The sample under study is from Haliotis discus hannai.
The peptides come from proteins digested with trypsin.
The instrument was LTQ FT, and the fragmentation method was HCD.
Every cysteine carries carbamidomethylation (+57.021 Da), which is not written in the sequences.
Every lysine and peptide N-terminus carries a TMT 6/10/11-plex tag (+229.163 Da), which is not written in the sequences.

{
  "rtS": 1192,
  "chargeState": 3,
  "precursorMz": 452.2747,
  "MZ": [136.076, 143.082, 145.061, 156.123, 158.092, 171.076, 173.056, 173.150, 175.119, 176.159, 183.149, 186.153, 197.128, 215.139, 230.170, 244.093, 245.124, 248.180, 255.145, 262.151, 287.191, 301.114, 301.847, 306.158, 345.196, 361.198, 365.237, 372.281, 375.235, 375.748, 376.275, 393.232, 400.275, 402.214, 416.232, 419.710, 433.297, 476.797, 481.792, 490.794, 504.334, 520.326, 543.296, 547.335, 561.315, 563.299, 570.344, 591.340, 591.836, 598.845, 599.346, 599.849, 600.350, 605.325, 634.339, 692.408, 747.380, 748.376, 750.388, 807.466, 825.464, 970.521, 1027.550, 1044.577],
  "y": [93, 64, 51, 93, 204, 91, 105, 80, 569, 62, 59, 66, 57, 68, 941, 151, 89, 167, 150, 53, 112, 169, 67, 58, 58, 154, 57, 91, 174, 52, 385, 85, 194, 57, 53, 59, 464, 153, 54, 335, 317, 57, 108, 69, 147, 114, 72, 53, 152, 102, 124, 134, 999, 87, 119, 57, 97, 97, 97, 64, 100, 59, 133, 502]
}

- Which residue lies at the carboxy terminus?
  Arginine (R).

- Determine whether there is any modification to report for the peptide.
  No, nothing to report.

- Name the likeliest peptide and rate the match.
  1) YKTEISR [0.98]

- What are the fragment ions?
  230.170 is intact tag | 175.119 is y1 | 490.794 is b4++ | 158.092 is y1-NH3 | 375.235 is y3 | 136.076 is imm Y | 245.124 is y2-NH3 | 605.325 is y5 | 393.232 is b1 | 547.335 is b5++ | 365.237 is a1 | 481.792 is y6++ | 262.151 is y2 | 375.748 is b2++

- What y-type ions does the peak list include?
  y1, y2, y3, y5 and y6.

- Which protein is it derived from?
  Paramyosin (A0A286QYA2), residues 530 to 536.

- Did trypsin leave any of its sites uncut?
  1 in total, after K2.

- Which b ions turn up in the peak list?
  b1, b2, b4 and b5.